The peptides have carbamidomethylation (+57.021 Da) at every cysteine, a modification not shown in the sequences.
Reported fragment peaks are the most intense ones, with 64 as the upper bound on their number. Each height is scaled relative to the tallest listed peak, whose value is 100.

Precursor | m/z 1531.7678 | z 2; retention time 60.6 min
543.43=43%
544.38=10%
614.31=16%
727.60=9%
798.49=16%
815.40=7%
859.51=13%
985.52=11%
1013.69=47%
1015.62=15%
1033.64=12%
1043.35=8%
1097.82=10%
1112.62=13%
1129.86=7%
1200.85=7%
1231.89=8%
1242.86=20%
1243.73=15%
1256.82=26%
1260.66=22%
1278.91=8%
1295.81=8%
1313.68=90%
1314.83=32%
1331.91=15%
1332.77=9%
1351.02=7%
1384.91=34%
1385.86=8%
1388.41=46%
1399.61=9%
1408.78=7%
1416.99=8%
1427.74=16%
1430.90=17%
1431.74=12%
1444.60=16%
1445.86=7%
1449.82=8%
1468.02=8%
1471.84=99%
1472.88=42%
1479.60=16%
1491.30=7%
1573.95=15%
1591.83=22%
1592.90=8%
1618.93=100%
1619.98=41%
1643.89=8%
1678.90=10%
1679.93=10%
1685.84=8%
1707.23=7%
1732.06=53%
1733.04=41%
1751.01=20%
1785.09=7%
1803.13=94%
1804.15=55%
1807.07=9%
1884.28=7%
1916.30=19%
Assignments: 543.43 -> y5, 614.31 -> y6 +A, 727.60 -> y7 +L, 798.49 -> y8 +A, 1013.69 -> y10 +SQ, 1112.62 -> y11 +V, 1256.82 -> y13 +GS, 1384.91 -> y15 +AG, 1471.84 -> y16 +S, 1618.93 -> y17 +F, 1732.06 -> y18 +L, 1803.13 -> y19 +A, 1916.30 -> y20 +I, 1231.89 -> y25^2, 1388.41 -> y28^2 +PES, 1033.64 -> b10, 1260.66 -> b12 +NI, 1591.83 -> b15 +ALF, 1678.90 -> b16 +S, 1807.07 -> b18 +AG, 1295.81 -> y14-H2O, 1785.09 -> y19-H2O, 859.51 -> b8-H2O, 1427.74 -> b14-NH3, 1015.62 -> b10-H2O or y21^2, 1313.68 -> b13-H2O or y14, 544.38 -> y5 13C, 1385.86 -> y15 13C, 1472.88 -> y16 13C, 1592.90 -> b15 13C, 1619.98 -> y17 13C, 1679.93 -> b16 13C, 1733.04 -> y18 13C, 1804.15 -> y19 13C
What it could be: {"EASPESFEGVNIALFSAGGSVSQALAPEAVK": "99%"}
Mods: none
Elemental formula: C135H212N34O47
Calculated mass: 3061.5244 Da
Precursor mass error: -1.1 ppm
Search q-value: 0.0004
Protein: Aspartate-semialdehyde dehydrogenase (asd, Q04797)
Protein positions: 58-88
Taxon: Bacillus subtilis
Observed mass: 3061.521 Da
Specificity: one end was not made by the enzyme
Residues the ladder does not order: E1-S3, P4-S6, F7-V10, A17-G18, G19-S20, S22-Q23, P27-K31

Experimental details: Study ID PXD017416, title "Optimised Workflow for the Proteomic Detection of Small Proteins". The biological material was derived from Bacillus subtilis subsp. subtilis str. 168. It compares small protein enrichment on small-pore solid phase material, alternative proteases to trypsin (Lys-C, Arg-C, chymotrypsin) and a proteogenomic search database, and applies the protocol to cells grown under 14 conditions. Sample conditions: strain: 168 trp+; material: cells (intracellular proteins); extract: Lys-C digest; method: LTQ Orbitrap Elite, CID. The peptides result from digestion with trypsin. Note that fragmentation was by CID. Fragments were measured at unit resolution, so match them within 0.5 m/z.